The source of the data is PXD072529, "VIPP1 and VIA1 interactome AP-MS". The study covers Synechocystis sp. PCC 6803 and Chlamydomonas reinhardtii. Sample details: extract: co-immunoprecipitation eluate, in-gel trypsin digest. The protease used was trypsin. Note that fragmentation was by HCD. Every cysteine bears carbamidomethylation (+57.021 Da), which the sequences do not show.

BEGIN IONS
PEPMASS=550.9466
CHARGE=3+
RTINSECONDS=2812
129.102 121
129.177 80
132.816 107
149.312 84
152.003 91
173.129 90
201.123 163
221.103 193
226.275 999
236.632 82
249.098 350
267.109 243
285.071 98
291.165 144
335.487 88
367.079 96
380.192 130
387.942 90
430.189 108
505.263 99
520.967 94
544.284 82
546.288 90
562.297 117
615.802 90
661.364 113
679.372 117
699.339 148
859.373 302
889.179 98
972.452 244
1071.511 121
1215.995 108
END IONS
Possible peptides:
* EHLSIVICGHVDSGK [confident]
Mods: only the fixed ones | Theoretical neutral mass: 1649.8195 Da | Explained intensity: 50% | Bond coverage: 8 of 14 | Measured neutral mass: 1649.818 Da
Matched peaks: y1-H2O 129.102, int(LS-CO) 173.129, int(LS) 201.123, b2-H2O 249.098, b2 267.109, y3 291.165, b3 380.192, y8^2+ 430.189, y5 505.263, b5-H2O 562.297, b6-H2O 661.364, b6 679.372, y7 699.339, y8 859.373, y9 972.452, y10 1071.511